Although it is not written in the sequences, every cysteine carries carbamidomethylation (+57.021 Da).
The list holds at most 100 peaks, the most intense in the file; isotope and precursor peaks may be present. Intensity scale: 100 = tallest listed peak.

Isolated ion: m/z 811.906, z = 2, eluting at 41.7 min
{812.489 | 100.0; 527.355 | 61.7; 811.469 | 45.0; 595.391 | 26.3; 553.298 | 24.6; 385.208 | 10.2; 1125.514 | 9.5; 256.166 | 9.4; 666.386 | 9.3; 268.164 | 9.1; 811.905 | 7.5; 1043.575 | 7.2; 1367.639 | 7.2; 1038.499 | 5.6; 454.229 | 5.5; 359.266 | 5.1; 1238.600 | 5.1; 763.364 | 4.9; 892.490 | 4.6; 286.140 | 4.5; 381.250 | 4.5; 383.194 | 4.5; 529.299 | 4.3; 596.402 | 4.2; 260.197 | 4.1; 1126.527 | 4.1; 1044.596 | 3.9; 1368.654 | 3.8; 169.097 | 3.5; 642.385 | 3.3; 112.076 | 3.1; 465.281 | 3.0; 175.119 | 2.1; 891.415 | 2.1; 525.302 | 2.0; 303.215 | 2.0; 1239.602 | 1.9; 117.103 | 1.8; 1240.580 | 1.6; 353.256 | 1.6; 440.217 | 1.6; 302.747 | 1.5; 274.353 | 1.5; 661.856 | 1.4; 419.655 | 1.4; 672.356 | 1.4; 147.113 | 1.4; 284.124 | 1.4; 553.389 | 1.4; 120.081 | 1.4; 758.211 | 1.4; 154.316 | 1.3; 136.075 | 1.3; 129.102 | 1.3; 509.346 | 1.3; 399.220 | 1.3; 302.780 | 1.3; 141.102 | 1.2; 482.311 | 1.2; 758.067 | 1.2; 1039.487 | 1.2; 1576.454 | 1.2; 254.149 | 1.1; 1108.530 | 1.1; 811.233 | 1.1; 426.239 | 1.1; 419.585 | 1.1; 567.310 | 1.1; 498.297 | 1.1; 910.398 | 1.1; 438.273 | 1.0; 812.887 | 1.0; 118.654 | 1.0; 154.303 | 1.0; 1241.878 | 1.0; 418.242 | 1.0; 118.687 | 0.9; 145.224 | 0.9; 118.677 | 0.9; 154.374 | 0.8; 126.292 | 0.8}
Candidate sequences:
1. (fo)-VKELSFQSEEDRK [possible]
2. VK(fo)ELSFQSEEDRK [possible]
Localization is not certain.
Observed mass: 1621.797 Da
Peaks accounted for for the first candidate: [(120.081, "F immonium"), (129.102, "y1-H2O"), (147.113, "y1"), (256.166, "b2"), (303.215, "y2"), (385.208, "b3"), (418.242, "y3"), (498.297, "b4"), (567.310, "b5-H2O"), (763.364, "y6"), (811.905, "precursor^2+"), (891.415, "y7"), (1038.499, "y8"), (1125.514, "y9"), (1238.600, "y10"), (1239.602, "y10 iso1"), (1367.639, "y11"), (1368.654, "y11 iso1")]

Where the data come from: organism=Drosophila melanogaster. Conditions of this sample: material: flight muscle. The protease used was trypsin. Acquired on Q Exactive HF with HCD.